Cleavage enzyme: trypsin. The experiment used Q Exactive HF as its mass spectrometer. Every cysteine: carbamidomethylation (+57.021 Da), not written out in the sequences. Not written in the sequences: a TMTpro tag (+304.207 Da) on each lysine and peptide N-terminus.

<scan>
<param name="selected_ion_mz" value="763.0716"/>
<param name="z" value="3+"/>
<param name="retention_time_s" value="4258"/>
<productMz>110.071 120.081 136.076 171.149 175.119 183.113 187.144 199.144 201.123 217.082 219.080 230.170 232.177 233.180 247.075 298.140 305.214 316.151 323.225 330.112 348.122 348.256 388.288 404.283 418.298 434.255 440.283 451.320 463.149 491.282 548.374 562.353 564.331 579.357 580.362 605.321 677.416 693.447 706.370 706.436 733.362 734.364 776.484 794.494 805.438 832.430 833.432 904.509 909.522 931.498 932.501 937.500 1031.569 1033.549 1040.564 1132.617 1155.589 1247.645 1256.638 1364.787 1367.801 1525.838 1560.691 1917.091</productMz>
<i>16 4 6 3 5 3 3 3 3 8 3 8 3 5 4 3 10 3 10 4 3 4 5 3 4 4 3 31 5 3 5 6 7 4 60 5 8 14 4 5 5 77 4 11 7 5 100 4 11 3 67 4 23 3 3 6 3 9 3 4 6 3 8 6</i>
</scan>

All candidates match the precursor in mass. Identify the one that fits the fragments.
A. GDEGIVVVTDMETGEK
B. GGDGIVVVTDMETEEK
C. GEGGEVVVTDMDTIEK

The peptide is GEGGEVVVTDMDTIEK (C). Matched ions (b and y): 2 for A, 2 for B and 16 for C.

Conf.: high, 99%
Peak labels:
m/z 451.320: y1
m/z 580.362: y2
m/z 693.447: y3
m/z 794.494: y4
m/z 909.522: y5
m/z 1040.564: y6
m/z 1155.589: y7
m/z 1256.638: y8
m/z 491.282: b2
m/z 605.321: b4
m/z 734.364: b5
m/z 833.432: b6
m/z 932.501: b7
m/z 1031.569: b8
m/z 1132.617: b9
m/z 1247.645: b10
m/z 562.353: y2-H2O
m/z 776.484: y4-H2O
m/z 706.370: a5
m/z 805.438: a6
m/z 904.509: a7
m/z 171.149: internal VV-CO
m/z 183.113: internal VT-H2O
m/z 199.144: internal VV
m/z 201.123: internal VT
m/z 217.082: internal TD
m/z 219.080: internal DM-CO
m/z 247.075: internal DM
m/z 298.140: internal VTD-H2O
m/z 316.151: internal VTD
m/z 330.112: internal TDM-H2O
m/z 348.122: internal TDM
m/z 463.149: internal TDMD
m/z 305.214: tag ion